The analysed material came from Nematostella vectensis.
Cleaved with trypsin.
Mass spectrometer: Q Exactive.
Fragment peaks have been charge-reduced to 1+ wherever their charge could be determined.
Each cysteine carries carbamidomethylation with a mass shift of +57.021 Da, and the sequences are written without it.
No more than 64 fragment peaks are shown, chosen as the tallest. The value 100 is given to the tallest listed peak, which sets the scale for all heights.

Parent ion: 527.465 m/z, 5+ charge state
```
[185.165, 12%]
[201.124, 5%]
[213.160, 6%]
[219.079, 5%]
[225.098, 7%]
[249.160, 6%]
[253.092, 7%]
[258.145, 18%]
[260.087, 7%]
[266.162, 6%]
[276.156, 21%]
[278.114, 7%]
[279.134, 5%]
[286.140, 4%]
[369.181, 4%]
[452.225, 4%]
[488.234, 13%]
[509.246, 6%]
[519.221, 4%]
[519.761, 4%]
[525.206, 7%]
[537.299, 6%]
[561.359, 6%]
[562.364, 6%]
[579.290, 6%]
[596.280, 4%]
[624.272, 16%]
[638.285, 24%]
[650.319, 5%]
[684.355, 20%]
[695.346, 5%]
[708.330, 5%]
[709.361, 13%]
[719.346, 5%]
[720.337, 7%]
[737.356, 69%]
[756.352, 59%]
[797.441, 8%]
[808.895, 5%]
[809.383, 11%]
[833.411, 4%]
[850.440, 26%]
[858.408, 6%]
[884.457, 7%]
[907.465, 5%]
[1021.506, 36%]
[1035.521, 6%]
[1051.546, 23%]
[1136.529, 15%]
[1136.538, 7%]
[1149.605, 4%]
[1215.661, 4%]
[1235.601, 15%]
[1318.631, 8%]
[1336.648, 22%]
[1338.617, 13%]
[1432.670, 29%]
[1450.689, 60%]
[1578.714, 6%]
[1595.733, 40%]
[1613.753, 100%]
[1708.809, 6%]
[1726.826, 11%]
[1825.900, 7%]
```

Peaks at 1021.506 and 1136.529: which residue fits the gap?
They sit 115.023 apart, and that matches aspartate (D) (residue mass 115.027).

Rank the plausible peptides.
1. GILSHNGEVIYNTVDHKPGNPDEK | very strong, 99%

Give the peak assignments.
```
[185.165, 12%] VI-CO internal
[201.124, 5%] LS internal
[213.160, 6%] VI internal
[219.079, 5%] ?
[225.098, 7%] SH internal
[249.160, 6%] ?
[253.092, 7%] DH internal
[258.145, 18%] y2-H2O
[260.087, 7%] ?
[266.162, 6%] HK internal
[276.156, 21%] y2
[278.114, 7%] YN internal
[279.134, 5%] ?
[286.140, 4%] GEV internal
[369.181, 4%] ?
[452.225, 4%] LSHN internal
[488.234, 13%] y4
[509.246, 6%] ?
[519.221, 4%] ?
[519.761, 4%] ?
[525.206, 7%] ?
[537.299, 6%] ?
[561.359, 6%] ?
[562.364, 6%] ?
[579.290, 6%] ?
[596.280, 4%] ?
[624.272, 16%] ?
[638.285, 24%] ?
[650.319, 5%] ?
[684.355, 20%] ?
[695.346, 5%] ?
[708.330, 5%] ?
[709.361, 13%] ?
[719.346, 5%] ?
[720.337, 7%] ?
[737.356, 69%] ?
[756.352, 59%] y7
[797.441, 8%] ?
[808.895, 5%] ?
[809.383, 11%] ?
[833.411, 4%] ?
[850.440, 26%] ?
[858.408, 6%] ?
[884.457, 7%] ?
[907.465, 5%] b9
[1021.506, 36%] y9
[1035.521, 6%] ?
[1051.546, 23%] ?
[1136.529, 15%] y10
[1136.538, 7%] ?
[1149.605, 4%] ?
[1215.661, 4%] ?
[1235.601, 15%] y11
[1318.631, 8%] y12-H2O
[1336.648, 22%] y12
[1338.617, 13%] ?
[1432.670, 29%] y13-H2O
[1450.689, 60%] y13
[1578.714, 6%] ?
[1595.733, 40%] y14-H2O
[1613.753, 100%] y14
[1708.809, 6%] ?
[1726.826, 11%] y15
[1825.900, 7%] y16
```

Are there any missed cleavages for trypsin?
It has none.

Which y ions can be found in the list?
y2, y4, y7, y9, y10, y11, y12, y13, y14, y15 and y16.